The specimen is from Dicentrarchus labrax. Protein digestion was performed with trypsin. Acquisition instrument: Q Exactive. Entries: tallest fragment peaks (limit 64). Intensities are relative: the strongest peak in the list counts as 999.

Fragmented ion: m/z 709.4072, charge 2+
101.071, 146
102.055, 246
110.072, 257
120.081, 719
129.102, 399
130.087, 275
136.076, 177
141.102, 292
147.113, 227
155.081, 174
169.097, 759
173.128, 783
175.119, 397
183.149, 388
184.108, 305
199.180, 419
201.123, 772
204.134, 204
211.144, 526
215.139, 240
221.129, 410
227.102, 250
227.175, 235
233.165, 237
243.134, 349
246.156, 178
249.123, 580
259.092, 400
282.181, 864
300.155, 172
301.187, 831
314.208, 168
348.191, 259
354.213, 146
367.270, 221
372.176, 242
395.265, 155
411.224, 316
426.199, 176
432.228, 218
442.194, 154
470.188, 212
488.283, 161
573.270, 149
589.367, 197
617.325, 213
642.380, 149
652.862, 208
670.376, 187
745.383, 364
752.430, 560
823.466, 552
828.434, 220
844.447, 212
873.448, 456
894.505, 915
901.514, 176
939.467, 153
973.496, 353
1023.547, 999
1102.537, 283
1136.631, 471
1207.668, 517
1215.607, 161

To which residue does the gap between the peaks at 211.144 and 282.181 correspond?
Gap: 71.037 | Match: alanine (A) | Residue mass: 71.037

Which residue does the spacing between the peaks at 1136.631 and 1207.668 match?
Delta = 71.037; match: alanine (A) (residue mass 71.037).

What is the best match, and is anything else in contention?
  LPALEAAYTSILR, firm

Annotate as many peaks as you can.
{"y1": 175.119, "y5": 589.367, "y6": 752.430, "y7": 823.466, "y8": 894.505, "y9": 1023.547, "y10": 1136.631, "y11": 1207.668, "y12^2+": 652.862, "b2": 211.144, "b3": 282.181, "b4": 395.265, "a2": 183.149, "a4": 367.270, "internal SIL": 314.208, "internal PALE": 411.224, "Imm-E": 102.055, "Imm-Y": 136.076}
Another precursor seems to contribute: SGLGELILPENEPGSSIMPGK/3 at m/z 709.03, with y1 147.113, y2 204.134, y3 301.187, y4 432.228, b7 670.376, y9 873.448